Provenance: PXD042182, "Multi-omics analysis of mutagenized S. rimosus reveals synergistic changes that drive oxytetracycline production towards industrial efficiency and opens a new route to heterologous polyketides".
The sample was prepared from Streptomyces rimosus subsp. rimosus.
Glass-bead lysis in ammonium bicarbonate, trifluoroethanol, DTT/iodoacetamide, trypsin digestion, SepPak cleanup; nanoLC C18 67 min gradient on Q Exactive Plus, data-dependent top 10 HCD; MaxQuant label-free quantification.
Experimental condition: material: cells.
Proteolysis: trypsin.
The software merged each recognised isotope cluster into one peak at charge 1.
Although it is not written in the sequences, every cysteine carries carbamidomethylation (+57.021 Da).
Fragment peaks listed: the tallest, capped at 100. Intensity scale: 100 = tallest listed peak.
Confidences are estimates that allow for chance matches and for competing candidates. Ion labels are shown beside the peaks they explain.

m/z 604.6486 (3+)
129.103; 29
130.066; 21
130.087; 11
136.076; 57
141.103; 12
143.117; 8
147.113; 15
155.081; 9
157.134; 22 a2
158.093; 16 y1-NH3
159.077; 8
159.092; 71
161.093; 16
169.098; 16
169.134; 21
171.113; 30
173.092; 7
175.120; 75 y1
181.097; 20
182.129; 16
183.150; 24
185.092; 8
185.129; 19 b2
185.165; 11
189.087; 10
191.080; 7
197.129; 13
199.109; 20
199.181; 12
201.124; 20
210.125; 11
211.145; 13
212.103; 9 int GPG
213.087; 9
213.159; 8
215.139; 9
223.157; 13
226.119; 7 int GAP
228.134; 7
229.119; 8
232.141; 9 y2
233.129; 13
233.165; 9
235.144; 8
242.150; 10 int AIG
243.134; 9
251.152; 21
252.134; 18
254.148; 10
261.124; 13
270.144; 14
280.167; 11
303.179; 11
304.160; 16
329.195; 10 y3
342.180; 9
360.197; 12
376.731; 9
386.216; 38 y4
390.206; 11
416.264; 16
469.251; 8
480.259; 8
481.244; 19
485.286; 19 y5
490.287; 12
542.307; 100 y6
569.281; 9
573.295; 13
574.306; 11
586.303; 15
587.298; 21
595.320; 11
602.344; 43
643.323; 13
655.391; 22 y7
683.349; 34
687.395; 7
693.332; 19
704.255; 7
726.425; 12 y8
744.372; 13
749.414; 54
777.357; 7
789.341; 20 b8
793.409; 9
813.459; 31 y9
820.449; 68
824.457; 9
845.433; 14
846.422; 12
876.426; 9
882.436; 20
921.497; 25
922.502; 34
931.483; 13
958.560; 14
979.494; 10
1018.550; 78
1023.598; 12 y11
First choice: ALEEMSGAPISAIGVGPGR (confidence 99%)
Calculated monoisotopic mass: 1810.9247 Da
Share of listed intensity explained: 23%
Cleavages seen: 11 of 18
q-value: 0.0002
From protein: Adenylosuccinate synthetase (purA2, A0ABY3Z3R6)
Organism: Streptomyces rimosus
Neutral mass: 1810.924 Da